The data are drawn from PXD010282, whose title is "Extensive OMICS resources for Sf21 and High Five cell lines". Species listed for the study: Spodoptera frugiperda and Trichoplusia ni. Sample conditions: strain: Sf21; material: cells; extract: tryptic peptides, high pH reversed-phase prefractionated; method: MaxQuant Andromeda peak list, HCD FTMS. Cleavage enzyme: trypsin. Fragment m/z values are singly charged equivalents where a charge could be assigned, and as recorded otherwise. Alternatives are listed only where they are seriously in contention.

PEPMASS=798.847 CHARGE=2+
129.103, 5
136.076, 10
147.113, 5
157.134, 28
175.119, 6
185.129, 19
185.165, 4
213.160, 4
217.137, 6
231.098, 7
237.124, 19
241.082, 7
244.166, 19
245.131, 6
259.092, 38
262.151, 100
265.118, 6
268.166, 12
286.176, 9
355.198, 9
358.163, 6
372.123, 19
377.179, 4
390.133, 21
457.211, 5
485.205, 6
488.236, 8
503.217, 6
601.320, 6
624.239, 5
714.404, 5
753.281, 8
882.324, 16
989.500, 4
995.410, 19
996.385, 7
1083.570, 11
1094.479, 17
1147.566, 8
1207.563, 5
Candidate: EEMLVIEEC[Carbamidomethyl]SN[Deamidated]SR, probability 0.99
PTMs: carbamidomethylation on C9 and deamidation on N11
Formula: C63H105N17O27S2
Calculated monoisotopic mass: 1595.6807 Da
Matched intensity: 60%
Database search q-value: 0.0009
Precursor neutral mass: 1595.679 Da
Order taken from the database: C9-S10
Fragment matches: y2 (262.151) | b2 (259.092) | b3 (390.133) | b3-H2O (372.123) | y8 (995.410) | y9 (1094.479) | y7 (882.324) | y6 (753.281) | a2 (231.098) | b2-H2O (241.082) | y1 (175.119) | b4 (503.217) | int(ML) (245.131) | b4-H2O (485.205) | int(ML-CO) (217.137) | y10 (1207.563) | y5 (624.239) | int(LV-CO) (185.165) | int(LV) (213.160) | y3 (377.179)